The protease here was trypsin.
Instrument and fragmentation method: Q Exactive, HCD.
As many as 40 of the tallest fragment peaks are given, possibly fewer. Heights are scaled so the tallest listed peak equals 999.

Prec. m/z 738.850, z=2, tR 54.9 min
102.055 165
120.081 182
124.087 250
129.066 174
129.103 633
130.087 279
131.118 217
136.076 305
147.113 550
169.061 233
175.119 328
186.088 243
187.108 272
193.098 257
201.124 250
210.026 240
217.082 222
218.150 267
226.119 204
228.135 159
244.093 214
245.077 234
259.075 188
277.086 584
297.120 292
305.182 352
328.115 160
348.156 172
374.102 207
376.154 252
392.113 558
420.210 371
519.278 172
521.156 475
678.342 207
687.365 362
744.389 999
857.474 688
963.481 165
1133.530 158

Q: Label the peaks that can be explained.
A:
m/z 147.113: y1
m/z 305.182: y3
m/z 420.210: y4
m/z 519.278: y5
m/z 687.365: y7
m/z 744.389: y8
m/z 857.474: y9
m/z 245.077: b2
m/z 392.113: b3
m/z 521.156: b4
m/z 129.103: y1-H2O
m/z 130.087: y1-NH3
m/z 328.115: b3-CH4SO
m/z 374.102: b3-H2O
m/z 217.082: a2
m/z 226.119: int GPA
m/z 259.075: int EM(ox)-H2O
m/z 277.086: int EM(ox)
m/z 376.154: int M(ox)EV
m/z 102.055: imm(E)

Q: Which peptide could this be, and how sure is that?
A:
1. DEM(ox)EVIGPAVDGTK - 99%

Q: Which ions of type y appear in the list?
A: y1, y3, y4, y5, y7, y8 and y9.

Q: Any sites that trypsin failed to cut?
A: Count: 0.

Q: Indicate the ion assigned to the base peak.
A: m/z 744.389 is assigned as y8, that is, the last 8 residues (GPAVDGTK), charge 1+.